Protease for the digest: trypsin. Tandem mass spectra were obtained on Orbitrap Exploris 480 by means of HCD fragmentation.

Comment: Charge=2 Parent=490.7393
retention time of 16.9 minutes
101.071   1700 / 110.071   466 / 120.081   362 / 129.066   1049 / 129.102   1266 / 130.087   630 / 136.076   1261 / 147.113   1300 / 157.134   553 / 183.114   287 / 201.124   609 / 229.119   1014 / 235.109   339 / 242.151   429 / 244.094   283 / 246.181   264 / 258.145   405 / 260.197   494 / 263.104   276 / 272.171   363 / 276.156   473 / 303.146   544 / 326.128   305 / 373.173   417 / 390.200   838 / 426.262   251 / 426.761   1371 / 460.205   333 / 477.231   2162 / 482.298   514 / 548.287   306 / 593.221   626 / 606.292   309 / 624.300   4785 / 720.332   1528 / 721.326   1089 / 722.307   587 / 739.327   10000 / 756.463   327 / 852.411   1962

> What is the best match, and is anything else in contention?
1. GAIDFSNEK	confident

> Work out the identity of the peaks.
739.327 -> y6, 624.300 -> y5, 477.231 -> y4, 852.411 -> y7, 101.071 -> a2, 147.113 -> y1, 129.102 -> y1-H2O, 129.066 -> b2, 229.119 -> internal-ID, 390.200 -> y3, 130.087 -> y1-NH3, 201.124 -> internal-ID-CO, 722.307 -> y6-NH3, 276.156 -> y2, 242.151 -> b3, 373.173 -> y3-NH3, 258.145 -> y2-H2O, 120.081 -> immonium F, 235.109 -> internal-FS, 460.205 -> y4-NH3, 606.292 -> y5-H2O, 244.094 -> internal-NE, 263.104 -> internal-DF